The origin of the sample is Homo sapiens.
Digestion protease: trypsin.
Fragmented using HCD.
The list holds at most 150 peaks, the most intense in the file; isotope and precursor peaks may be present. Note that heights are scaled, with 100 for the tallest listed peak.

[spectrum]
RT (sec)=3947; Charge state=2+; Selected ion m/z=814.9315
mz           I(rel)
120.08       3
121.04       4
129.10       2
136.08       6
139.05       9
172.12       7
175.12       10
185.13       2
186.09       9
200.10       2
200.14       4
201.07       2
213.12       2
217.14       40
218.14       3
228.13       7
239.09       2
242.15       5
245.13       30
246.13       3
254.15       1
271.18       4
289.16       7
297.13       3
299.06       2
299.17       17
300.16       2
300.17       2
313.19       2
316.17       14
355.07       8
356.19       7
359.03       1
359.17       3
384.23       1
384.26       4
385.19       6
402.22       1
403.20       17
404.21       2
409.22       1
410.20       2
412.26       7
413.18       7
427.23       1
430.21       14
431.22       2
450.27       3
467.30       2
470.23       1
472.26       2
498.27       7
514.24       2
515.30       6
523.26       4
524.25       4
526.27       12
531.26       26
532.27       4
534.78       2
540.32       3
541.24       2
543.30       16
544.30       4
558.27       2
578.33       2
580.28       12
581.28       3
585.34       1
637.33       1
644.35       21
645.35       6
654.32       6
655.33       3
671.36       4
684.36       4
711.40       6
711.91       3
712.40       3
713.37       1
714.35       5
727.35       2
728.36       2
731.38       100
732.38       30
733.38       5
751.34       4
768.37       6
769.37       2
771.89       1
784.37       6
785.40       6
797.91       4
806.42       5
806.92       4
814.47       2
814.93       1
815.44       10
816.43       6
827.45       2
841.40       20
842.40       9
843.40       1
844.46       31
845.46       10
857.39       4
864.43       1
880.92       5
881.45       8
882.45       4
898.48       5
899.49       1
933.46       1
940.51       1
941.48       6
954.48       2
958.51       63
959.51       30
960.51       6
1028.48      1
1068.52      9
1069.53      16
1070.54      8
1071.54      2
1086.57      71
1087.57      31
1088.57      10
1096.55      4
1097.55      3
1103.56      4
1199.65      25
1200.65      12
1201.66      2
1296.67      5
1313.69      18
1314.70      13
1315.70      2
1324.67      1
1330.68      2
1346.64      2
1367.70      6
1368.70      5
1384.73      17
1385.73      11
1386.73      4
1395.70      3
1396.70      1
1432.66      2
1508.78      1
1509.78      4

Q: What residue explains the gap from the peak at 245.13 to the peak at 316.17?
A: For a gap of 71.04, the match is alanine (A), with residue mass 71.04.

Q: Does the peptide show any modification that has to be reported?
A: No, none to report.

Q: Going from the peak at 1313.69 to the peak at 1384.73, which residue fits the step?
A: The observed gap, 71.04, agrees with the residue mass of alanine (A), 71.04.

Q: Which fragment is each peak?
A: 175.12 y1, 185.13 int LA, 186.09 int AN, 200.14 int NL-CO, 217.14 a2, 218.14 a2+i, 228.13 int NL, 242.15 int LQ, 245.13 b2, 246.13 b2+i, 289.16 y2, 299.17 int LAN, 300.17 int LAN+i, 316.17 b3, 356.19 int NLQ, 385.19 y3-H2O, 402.22 a4, 403.20 y3, 404.21 y3+i, 412.26 int LANL, 413.18 b4-NH3, 427.23 int ANLQ, 430.21 b4, 431.22 b4+i, 470.23 int NLQN, 514.24 y4-NH3, 515.30 a5, 526.27 b5-NH3, 531.26 y4, 532.27 y4+i, 534.78 y9-H2O(2+), 543.30 b5, 544.30 b5+i, 644.35 y5, 645.35 y5+i, 671.36 b6, 684.36 y12-NH3(2+), 713.37 y6-H2O, 714.35 y6-NH3, 731.38 y6, 732.38 y6+i, 733.38 y6+2i, 768.37 b7-NH3, 769.37 b7-NH3+i, 785.40 b7, 806.42 precursor-NH3(2+), 806.92 precursor-NH3(2+)+i, 814.93 precursor(2+), 844.46 y7, 845.46 y7+i, 881.45 b8-NH3, 882.45 b8-NH3+i, 898.48 b8, 899.49 b8+i, 941.48 y8-NH3, 958.51 y8, 959.51 y8+i, 960.51 y8+2i, 1069.53 y9-NH3, 1070.54 y9-NH3+i, 1071.54 y9-NH3+2i, 1086.57 y9, 1087.57 y9+i, 1088.57 y9+2i, 1199.65 y10, 1200.65 y10+i, 1201.66 y10+2i, 1296.67 y11-NH3, 1313.69 y11, 1314.70 y11+i, 1315.70 y11+2i, 1367.70 y12-NH3, 1368.70 y12-NH3+i, 1384.73 y12, 1385.73 y12+i, 1386.73 y12+2i

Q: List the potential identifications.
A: MLANLQNISLQNNR
Match confidence: confident

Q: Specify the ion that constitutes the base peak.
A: m/z: 731.38 | Ion: y6 | Description: the last 6 residues (SLQNNR), charge 1+

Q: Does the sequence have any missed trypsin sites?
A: There are none.

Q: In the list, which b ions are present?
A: b2, b3, b4, b5, b6, b7 and b8.

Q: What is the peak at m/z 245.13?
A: Ion: b2. m/z: 245.13. Corresponds to the first 2 residues (ML), charge 1+.